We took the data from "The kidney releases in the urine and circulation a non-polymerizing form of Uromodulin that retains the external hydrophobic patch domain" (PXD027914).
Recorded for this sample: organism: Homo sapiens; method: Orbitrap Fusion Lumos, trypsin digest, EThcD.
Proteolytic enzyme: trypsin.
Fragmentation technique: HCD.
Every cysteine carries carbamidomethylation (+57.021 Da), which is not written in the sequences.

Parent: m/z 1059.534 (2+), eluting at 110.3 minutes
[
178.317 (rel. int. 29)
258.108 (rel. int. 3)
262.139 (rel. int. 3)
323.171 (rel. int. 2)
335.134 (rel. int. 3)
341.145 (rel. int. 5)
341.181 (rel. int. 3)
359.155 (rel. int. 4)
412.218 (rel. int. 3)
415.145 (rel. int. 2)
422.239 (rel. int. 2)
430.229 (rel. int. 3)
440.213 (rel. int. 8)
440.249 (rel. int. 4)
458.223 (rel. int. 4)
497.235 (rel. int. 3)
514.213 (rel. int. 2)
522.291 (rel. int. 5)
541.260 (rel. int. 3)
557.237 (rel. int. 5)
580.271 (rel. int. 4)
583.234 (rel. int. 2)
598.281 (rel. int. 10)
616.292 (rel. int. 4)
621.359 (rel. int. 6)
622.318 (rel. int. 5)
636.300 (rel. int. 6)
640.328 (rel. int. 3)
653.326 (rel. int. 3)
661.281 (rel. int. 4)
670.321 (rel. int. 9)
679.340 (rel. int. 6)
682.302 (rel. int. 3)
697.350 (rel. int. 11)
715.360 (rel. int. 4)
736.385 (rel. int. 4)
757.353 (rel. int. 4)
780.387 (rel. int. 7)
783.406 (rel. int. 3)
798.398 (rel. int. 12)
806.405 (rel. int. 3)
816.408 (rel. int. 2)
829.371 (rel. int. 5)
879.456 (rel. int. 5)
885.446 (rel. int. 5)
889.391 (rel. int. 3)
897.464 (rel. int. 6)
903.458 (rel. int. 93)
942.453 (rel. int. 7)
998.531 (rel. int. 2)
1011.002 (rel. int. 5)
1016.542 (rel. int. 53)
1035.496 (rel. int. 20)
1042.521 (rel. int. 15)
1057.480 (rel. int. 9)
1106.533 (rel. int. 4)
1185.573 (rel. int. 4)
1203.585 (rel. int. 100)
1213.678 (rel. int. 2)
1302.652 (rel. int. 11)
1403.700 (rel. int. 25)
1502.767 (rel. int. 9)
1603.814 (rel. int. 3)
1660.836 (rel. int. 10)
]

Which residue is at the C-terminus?
It is lysine (K).

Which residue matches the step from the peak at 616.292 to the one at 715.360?
The separation is 99.068, consistent with valine (V) at residue mass 99.068.

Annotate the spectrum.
{"258.108": "b3", "262.139": "y2", "341.145": "b4-H2O", "359.155": "b4", "415.145": "internal PSDD", "430.229": "a5", "440.213": "b5-H2O", "458.223": "b5", "497.235": "b6-H2O", "514.213": "internal PSDDV", "522.291": "y4", "583.234": "internal PAPSDD", "598.281": "b7-H2O", "616.292": "b7", "621.359": "y5", "661.281": "internal PSDDVF", "697.350": "b8-H2O", "715.360": "b8", "736.385": "y6", "798.398": "b9-H2O", "816.408": "b9", "897.464": "b10-H2O", "1035.496": "y9", "1106.533": "y10", "1185.573": "y11-H2O", "1203.585": "y11", "1302.652": "y12", "1403.700": "y13", "1502.767": "y14", "1603.814": "y15", "1660.836": "y16"}

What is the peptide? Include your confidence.
  AGETVGTVTVPAPSDDVFIDK - secure, 99%

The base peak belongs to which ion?
Peak m/z 1203.585 -> y11: the last 11 residues (PAPSDDVFIDK), charge 1+.